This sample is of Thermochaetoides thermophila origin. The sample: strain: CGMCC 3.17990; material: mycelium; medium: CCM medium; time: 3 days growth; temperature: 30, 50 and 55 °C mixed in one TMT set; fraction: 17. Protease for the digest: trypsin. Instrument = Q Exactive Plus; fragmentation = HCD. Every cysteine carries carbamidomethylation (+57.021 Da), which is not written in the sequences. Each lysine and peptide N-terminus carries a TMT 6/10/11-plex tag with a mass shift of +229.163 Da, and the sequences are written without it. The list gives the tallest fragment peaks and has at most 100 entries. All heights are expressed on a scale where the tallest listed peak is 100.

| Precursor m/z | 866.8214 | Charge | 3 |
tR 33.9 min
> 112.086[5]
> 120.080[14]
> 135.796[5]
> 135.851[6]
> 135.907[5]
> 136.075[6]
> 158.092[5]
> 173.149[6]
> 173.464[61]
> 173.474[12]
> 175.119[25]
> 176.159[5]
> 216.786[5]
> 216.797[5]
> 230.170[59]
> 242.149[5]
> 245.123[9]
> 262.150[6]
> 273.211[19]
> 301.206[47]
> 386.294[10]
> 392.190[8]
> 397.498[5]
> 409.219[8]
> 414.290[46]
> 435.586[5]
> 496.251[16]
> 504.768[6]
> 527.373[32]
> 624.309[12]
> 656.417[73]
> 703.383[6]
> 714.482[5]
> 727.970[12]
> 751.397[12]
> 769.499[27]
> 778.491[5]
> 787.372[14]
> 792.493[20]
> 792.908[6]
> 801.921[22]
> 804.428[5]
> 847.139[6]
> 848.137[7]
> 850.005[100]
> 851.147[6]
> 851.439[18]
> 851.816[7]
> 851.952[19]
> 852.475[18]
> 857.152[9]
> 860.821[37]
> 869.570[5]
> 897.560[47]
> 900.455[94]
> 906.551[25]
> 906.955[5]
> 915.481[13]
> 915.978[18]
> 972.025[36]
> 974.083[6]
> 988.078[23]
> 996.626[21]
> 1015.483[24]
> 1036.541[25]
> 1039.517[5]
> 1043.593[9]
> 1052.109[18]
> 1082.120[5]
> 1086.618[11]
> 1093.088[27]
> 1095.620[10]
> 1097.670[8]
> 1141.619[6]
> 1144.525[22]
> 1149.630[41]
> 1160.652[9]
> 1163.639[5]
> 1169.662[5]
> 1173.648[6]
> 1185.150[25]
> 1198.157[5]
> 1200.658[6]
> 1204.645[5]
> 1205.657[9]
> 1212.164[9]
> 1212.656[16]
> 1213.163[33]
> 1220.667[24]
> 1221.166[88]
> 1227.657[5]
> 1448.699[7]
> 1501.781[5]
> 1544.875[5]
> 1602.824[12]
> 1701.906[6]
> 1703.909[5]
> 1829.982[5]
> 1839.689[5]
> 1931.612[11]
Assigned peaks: [(112.086, "Imm-R-NH3"), (120.080, "Imm-F"), (136.075, "Imm-Y"), (158.092, "y1-NH3"), (175.119, "y1"), (230.170, "whole tag"), (242.149, "internal-LQ"), (245.123, "y2-NH3"), (262.150, "y2"), (273.211, "a1"), (301.206, "b1"), (386.294, "a2"), (392.190, "y3-NH3"), (409.219, "y3"), (414.290, "b2"), (496.251, "y4"), (527.373, "b3"), (624.309, "y5"), (656.417, "b4"), (703.383, "internal-TKED"), (727.970, "b9(2+)"), (751.397, "y10(2+)"), (769.499, "b5"), (787.372, "y6"), (792.493, "b10(2+)"), (792.908, "y11-H2O(2+)"), (801.921, "y11(2+)"), (850.005, "b11(2+)"), (860.821, "parent-H2O(3+)"), (869.570, "a6"), (897.560, "b6"), (900.455, "y7"), (906.551, "b12(2+)"), (915.481, "y13(2+)"), (915.978, "y13(2+) M+1"), (972.025, "y14(2+)"), (988.078, "b13(2+)"), (996.626, "b7"), (1015.483, "y8"), (1036.541, "y15(2+)"), (1043.593, "b14-NH3(2+)"), (1052.109, "b14(2+)"), (1086.618, "b15-H2O(2+)"), (1093.088, "y16(2+)"), (1095.620, "b15(2+)"), (1097.670, "b8"), (1144.525, "y9"), (1149.630, "y17(2+)"), (1160.652, "b16-NH3(2+)"), (1501.781, "y10"), (1602.824, "y11"), (1701.906, "y12")]
Shortlist:
#1 ALLELQVTKEDLYQSFSR: 99%
Formula: C112[13C]8H194N26[15N]2O35 | Precursor error: -1.8 ppm | Backbone bonds with an ion: 17 of 17 | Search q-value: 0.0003 | Protein: Elongation factor 2 (CTHT_0033570, G0S5T7) | Protein positions: 165-182 | Organism: Chaetomium thermophilum | Neutral mass: 2597.442 Da